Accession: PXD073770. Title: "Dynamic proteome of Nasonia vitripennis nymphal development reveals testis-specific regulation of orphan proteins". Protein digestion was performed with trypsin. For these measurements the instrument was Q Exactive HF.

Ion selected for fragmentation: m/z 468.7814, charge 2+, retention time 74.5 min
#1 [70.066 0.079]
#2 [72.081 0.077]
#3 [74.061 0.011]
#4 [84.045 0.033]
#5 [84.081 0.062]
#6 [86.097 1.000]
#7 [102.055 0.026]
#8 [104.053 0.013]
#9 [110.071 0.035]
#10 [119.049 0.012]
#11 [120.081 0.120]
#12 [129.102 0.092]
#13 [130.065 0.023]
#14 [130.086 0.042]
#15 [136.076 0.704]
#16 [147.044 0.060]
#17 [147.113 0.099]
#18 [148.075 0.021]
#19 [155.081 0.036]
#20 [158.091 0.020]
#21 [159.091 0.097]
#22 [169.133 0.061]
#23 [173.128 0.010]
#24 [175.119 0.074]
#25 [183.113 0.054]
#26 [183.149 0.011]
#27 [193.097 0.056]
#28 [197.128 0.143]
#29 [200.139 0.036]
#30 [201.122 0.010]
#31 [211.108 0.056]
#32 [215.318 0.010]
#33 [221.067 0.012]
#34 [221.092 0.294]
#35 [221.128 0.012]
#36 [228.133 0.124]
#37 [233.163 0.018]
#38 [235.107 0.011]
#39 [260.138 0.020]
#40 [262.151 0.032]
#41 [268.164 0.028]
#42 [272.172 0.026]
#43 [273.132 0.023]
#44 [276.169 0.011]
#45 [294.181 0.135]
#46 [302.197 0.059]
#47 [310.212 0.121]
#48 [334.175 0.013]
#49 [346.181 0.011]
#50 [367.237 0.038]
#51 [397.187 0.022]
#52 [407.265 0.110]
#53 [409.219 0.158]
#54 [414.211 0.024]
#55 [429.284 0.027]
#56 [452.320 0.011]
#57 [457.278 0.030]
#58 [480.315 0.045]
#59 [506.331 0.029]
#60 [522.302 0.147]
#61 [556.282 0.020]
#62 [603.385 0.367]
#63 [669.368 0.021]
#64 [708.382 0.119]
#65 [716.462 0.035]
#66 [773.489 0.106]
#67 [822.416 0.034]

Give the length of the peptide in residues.
8 residues long.

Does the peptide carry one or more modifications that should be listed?
Modifications to report: none.

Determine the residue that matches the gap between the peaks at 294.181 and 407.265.
Peak-to-peak difference 113.084; matches leucine or isoleucine (L/I), residue mass 113.084.

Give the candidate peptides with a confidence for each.
#1 YGLPVIFK [very strong]

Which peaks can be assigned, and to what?
mz,ion
86.10,imm L/I
136.08,imm Y
603.39,y5
221.09,b2
197.13,int PV
294.18,y2
310.21,int LPV
120.08,imm F
407.27,y3
773.49,y7
147.11,y1
129.10,y1-H2O
70.07,imm P
72.08,imm V
84.08,imm K-NH3
169.13,int PV-CO
302.20,y5^2
193.10,a2
130.09,y1-NH3
716.46,y6
457.28,int PVIF
506.33,y4
268.16,int GLP
334.18,b3
276.17,y2-H2O

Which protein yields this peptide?
Pyruvate carboxylase (100115516, A0A7M7TEM9), residues 187 to 194.